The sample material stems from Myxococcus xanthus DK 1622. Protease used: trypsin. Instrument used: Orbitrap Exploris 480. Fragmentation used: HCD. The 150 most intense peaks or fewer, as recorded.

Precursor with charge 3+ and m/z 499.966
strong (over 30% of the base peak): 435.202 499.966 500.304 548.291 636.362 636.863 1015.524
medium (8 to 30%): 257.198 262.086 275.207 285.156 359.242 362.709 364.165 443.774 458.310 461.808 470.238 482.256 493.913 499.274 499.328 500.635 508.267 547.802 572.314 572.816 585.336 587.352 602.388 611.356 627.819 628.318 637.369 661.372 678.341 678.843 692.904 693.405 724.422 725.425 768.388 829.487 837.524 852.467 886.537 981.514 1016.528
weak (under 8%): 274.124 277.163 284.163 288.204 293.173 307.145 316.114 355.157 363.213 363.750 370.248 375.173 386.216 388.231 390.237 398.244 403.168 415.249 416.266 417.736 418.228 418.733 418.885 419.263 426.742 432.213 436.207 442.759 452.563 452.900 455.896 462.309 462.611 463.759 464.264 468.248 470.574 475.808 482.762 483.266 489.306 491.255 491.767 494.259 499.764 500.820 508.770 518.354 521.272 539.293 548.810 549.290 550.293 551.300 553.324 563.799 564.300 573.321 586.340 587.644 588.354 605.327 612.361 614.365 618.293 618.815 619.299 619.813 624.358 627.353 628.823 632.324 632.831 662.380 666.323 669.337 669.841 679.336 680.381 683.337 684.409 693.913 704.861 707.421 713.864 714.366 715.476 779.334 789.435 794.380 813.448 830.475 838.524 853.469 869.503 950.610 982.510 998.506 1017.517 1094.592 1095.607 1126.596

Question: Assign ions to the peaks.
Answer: 548.291 y5 | 1015.524 y9 | 636.362 y11^2 | 499.966 prec^3 | 435.202 y4 | 636.863 y11^2 13C | 572.314 y10^2 | 1016.528 y9 13C | 364.165 y3 | 661.372 y6 | 692.904 y12^2 | 837.524 b7 | 508.267 y9^2 | 572.816 y10^2 13C | 637.369 y11^2 13C2 | 693.405 y12^2 13C | 549.290 y5 13C | 307.145 y2 | 436.207 y4 13C | 564.300 y10-NH3^2 13C | 563.799 y10-NH3^2 | 950.610 b8 | 508.770 y9^2 13C | 1126.596 y10-NH3 | 838.524 b7 13C | 662.380 y6 13C | 419.263 b7^2 | 573.321 y10^2 13C2 | 693.913 y12^2 13C2 | 789.435 y7 | 475.808 b8^2 | 998.506 y9-NH3 | 627.353 y11-H2O^2 | 468.248 PEQI internal | 550.293 y5 13C2

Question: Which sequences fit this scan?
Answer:
#1 LIKKPEQILAGC(cam)K (very strong)
Looks chimeric with: IGNLLVDKK/2 at m/z 500.31, with 275.207 y2 | 285.156 b3 | 390.237 y3 | 398.244 b4 | 489.306 y4 | 602.388 y5 | 715.476 y6 | 725.425 b7 | 886.537 y8